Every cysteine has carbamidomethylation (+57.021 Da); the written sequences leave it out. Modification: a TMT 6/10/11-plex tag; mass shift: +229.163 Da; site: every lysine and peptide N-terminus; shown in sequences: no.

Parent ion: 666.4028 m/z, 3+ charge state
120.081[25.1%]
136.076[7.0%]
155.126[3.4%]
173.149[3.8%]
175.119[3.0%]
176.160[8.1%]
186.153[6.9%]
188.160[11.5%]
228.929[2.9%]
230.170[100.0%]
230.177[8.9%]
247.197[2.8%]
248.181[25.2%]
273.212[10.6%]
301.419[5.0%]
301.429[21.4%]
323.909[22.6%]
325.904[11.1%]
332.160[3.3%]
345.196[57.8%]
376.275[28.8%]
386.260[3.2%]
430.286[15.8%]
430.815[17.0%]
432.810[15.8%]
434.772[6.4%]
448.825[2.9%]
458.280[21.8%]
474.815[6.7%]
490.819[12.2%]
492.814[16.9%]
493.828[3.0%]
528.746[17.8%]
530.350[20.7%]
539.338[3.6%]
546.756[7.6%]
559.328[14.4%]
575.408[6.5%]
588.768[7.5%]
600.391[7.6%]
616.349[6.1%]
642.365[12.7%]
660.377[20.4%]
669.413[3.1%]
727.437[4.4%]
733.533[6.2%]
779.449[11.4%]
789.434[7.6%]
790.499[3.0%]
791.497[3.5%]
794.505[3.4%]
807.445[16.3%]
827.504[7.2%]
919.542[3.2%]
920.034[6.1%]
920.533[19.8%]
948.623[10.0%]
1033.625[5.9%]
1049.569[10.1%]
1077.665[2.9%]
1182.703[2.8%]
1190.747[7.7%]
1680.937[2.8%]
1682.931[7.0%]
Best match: DLTTFLESQKK
Probability: 99%
PTMs: only the fixed ones
Calculated monoisotopic mass: 1996.1813 Da
Precursor error: +2.6 ppm
Share of listed intensity explained: 53%
Protein match: Serine/threonine-protein kinase TAO3 (Taok3, Q8BYC6)
Residues: 544-554
Taxon: Mus musculus
Neutral mass: 1996.187 Da
Peak assignments: immonium F 120.081, intact tag 230.170, b1 345.196, y1 376.275, a2 430.286, b2 458.280, y4^2+ 474.815, y5^2+ 539.338, b3 559.328, b4-H2O 642.365, b4 660.377, y7^2+ 669.413, y2 733.533, a5 779.449, b5-H2O 789.434, b5 807.445, b6 920.533, y4 948.623, b7 1049.569, y5 1077.665, y6 1190.747

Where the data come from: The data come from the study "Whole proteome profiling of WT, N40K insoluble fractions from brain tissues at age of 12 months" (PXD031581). The biological source of the sample is Mus musculus. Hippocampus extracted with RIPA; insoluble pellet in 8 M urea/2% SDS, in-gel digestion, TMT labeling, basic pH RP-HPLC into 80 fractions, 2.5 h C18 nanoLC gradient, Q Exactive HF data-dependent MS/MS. Recorded for this sample: run type: fraction series; material: hippocampus; time: 12 months of age; extract: RIPA-insoluble fraction (8 M urea, 2% SDS); tmt mix: wild type and N40K transgenic; fraction: 28. Proteins were cut into peptides with trypsin. Spectra were acquired by HCD fragmentation; the instrument was Q Exactive HF.